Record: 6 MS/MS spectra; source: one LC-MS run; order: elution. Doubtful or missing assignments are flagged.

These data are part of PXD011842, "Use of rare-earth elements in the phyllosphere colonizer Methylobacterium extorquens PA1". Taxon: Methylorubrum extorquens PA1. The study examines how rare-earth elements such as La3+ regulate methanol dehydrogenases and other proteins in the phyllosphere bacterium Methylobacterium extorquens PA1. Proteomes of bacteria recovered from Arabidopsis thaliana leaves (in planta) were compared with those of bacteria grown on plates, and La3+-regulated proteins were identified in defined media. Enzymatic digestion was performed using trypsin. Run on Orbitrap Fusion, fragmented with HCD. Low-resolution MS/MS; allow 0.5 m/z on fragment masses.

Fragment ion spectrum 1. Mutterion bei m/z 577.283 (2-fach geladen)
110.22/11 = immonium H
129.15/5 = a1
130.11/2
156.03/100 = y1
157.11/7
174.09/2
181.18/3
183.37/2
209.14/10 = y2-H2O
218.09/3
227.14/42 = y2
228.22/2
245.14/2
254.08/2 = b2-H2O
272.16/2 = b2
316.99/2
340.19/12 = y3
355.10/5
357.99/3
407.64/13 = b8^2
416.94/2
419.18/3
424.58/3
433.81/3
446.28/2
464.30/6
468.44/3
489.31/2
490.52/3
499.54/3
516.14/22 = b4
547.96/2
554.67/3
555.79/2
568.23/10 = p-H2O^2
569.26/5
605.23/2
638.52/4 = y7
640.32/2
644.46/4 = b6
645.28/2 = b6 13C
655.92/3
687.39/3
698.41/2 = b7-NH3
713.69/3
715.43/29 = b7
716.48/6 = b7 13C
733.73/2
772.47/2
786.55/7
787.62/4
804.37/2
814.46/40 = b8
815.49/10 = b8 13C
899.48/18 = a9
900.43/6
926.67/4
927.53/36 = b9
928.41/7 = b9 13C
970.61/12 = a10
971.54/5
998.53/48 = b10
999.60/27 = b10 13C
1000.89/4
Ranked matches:
  RDEDGAAVIAH, 99%
Modified residues: none
Calculated mass: 1152.5523 Da
Bond coverage: 7 of 10
Neutral mass: 1152.551 Da

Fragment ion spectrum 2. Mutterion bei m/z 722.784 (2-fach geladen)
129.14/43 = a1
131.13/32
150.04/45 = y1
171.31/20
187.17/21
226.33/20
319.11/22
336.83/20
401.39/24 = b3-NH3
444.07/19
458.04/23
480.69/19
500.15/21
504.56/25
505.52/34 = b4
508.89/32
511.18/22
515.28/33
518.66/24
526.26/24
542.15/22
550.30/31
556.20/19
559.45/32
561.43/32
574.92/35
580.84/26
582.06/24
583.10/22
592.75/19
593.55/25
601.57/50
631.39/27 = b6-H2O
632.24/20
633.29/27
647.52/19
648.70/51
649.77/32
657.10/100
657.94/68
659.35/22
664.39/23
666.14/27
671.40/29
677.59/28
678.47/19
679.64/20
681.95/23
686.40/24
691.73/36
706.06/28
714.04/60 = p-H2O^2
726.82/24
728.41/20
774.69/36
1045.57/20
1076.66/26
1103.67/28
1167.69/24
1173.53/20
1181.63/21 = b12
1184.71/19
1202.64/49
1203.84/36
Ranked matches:
  RM[+15.9949]NSGSGMESGAGGM, 65%
  RMNSGSGM[+15.9949]ESGAGGM, 25%
Neutral mass: 1443.553 Da

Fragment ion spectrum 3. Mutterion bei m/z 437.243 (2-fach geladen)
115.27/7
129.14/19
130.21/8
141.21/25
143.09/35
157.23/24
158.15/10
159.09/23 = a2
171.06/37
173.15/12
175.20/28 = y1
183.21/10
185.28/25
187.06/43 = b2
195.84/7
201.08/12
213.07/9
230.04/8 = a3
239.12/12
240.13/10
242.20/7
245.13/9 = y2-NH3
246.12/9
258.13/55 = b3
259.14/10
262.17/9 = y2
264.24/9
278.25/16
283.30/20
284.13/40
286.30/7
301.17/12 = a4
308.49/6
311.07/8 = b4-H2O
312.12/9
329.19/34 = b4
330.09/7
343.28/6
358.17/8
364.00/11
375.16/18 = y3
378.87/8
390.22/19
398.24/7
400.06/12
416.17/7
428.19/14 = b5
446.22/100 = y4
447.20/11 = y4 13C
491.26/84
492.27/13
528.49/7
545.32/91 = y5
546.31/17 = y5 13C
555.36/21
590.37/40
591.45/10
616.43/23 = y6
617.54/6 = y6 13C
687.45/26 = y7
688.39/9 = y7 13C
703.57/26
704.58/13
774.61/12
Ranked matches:
  ADAAVALSR, 99%
Modified residues: none
Calculated mass: 872.4716 Da
Bond coverage: 7 of 8
Neutral mass: 872.471 Da

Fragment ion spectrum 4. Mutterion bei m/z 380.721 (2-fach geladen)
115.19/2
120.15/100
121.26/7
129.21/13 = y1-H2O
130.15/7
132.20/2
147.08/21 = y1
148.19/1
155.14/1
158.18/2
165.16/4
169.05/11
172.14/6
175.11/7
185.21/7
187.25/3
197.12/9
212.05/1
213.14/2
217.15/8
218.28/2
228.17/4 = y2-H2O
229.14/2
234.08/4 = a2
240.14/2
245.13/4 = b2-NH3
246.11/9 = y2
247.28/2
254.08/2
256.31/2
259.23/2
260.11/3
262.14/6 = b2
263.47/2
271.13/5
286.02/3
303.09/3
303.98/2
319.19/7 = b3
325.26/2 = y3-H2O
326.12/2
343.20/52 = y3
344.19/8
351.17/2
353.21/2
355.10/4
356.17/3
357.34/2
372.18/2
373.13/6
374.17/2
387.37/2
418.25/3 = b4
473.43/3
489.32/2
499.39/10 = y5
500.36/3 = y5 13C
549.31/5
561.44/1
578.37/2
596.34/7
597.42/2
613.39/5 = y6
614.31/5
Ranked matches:
  FNGVPVK, 99%
Modified residues: none
Calculated mass: 759.4279 Da
Bond coverage: 6 of 6
Neutral mass: 759.427 Da

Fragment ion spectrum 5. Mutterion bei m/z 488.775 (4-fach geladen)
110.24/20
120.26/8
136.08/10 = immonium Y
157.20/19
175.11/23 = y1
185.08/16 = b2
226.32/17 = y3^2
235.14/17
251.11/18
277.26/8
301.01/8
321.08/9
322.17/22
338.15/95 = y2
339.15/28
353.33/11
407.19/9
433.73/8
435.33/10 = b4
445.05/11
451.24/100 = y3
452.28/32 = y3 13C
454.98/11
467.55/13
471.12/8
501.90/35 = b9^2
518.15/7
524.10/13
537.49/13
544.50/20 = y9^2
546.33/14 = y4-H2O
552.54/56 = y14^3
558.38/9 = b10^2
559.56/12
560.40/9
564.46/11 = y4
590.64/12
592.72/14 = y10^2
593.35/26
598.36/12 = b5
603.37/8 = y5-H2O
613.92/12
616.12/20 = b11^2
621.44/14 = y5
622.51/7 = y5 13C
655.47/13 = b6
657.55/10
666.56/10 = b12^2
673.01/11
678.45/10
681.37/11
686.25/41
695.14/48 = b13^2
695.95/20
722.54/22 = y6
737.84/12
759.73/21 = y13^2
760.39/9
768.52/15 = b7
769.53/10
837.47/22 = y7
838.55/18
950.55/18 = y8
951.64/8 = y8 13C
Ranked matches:
  LALHYGLPHLDTGLIYR, 50%
  LALHYGLPHLDTGLLYR, 50%
Neutral mass: 1951.071 Da

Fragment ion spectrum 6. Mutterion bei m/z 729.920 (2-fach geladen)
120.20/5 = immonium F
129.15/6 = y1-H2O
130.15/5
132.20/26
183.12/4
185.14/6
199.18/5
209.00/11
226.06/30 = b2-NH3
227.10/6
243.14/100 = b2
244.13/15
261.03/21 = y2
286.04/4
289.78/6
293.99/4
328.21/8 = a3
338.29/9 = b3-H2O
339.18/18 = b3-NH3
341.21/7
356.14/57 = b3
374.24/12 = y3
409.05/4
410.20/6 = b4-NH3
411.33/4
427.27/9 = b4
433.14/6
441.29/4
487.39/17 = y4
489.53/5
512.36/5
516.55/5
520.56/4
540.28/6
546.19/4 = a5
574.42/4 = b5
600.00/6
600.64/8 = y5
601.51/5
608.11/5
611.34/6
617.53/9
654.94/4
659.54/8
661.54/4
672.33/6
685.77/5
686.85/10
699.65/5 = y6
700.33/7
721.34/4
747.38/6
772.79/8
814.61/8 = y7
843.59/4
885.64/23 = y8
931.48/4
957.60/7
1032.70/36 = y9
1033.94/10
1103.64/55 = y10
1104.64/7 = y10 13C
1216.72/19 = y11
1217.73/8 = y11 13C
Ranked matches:
  NQIAFADVILLNK, 99%
Modified residues: none
Calculated mass: 1457.8242 Da
Bond coverage: 10 of 12
Neutral mass: 1457.825 Da